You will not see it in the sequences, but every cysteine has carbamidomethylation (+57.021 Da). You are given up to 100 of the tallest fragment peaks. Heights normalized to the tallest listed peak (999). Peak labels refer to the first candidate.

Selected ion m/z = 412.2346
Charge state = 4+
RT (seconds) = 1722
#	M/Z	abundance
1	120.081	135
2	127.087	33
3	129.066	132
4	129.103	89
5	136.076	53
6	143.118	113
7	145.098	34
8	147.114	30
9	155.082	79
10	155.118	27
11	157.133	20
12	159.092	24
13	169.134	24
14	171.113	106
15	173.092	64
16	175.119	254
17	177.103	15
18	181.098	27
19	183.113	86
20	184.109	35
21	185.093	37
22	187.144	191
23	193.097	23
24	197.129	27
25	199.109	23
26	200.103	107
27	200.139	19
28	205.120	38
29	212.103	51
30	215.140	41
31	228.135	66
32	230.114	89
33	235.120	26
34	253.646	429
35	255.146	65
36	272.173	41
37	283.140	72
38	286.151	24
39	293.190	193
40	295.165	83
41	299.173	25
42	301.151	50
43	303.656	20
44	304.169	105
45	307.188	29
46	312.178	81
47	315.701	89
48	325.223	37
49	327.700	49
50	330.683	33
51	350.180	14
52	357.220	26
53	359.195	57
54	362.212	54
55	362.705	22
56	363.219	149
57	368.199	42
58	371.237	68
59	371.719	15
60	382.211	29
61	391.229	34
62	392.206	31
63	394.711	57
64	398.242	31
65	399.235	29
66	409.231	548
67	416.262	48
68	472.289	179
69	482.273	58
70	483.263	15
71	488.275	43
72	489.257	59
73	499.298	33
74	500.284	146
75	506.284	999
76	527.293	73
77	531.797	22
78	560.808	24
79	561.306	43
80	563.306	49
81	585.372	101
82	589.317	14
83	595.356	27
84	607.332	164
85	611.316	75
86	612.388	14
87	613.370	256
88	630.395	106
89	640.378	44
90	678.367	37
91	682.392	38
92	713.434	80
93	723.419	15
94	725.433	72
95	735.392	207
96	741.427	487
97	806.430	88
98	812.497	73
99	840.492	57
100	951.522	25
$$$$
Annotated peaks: y(1) +R = 175.119, y(2) +H = 312.178, y(3) +P = 409.231, y(3)²⁺ = 205.120, y(4) +P = 506.284, y(4)²⁺ = 253.646, y(5) +T = 607.332, y(5)²⁺ = 304.169, y(6) +A = 678.367, y(7) +G = 735.392, y(7)²⁺ = 368.199, y(8) +A = 806.430, b(2) +TL = 215.140, b(3) +R = 371.237, b(4) +E = 500.284, b(5) +L = 613.370, b(5)²⁺ = 307.188, b(6) +Q = 741.427, b(7) +V = 840.492, y(3)-NH3 = 392.206, y(4)-H2O = 488.275, y(4)-NH3 = 489.257, y(5)-H2O = 589.317, y(5)-H2O²⁺ = 295.165, y(6)-H2O²⁺ = 330.683, y(7)-H2O²⁺ = 359.195, y(8)-H2O²⁺ = 394.711, b(2)-H2O = 197.129, b(4)-H2O = 482.273, b(5)-H2O = 595.356, b(6)-H2O = 723.419, b(6)-H2O²⁺ = 362.212, b(6)-NH3²⁺ = 362.705, b(9)-NH3 = 951.522, a(2) = 187.144, a(4) = 472.289, a(5) = 585.372, a(6) = 713.434, a(7) = 812.497, internal-AG = 129.066, internal-VA-CO = 143.118, internal-AT-CO = 145.098, internal-AT-H2O = 155.082, internal-VA = 171.113, internal-AT = 173.092, internal-TP-H2O = 181.098, internal-TP = 199.109, internal-AGA = 200.103, internal-QV-CO = 200.139, internal-GAT-H2O = 212.103, internal-QV = 228.135, internal-GAT = 230.114, internal-PH = 235.120, internal-RE = 286.151, internal-QVA = 299.173, internal-AGAT = 301.151, internal-LRE = 399.235, internal-RELQ = 527.293
Putative peptide: TLRELQVAGATPPHR, probability 0.99
Modifications: none | Formula: C71H120N24O21 | Theoretical neutral mass: 1644.9060 Da | Precursor mass error: +2.0 ppm | Share of listed intensity explained: 76% | Bond coverage: 13 of 14 | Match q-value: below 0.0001 | Neutral mass: 1644.909 Da | Residues the ladder does not order: T1-L2

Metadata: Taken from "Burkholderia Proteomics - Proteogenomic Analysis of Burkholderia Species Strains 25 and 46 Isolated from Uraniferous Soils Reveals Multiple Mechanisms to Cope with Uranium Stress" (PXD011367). The sample was sourced from Burkholderia sp. H5.7(2011). Experimental condition: strain: SRS-46; genome: SAMN08567954; material: cells; treatment: uranyl nitrate; dose: 1000 µM uranium; time: 1 day; medium: 4 M medium with 0.04% yeast extract. The peptides come from proteins digested with trypsin. Instrument of acquisition: Q Exactive.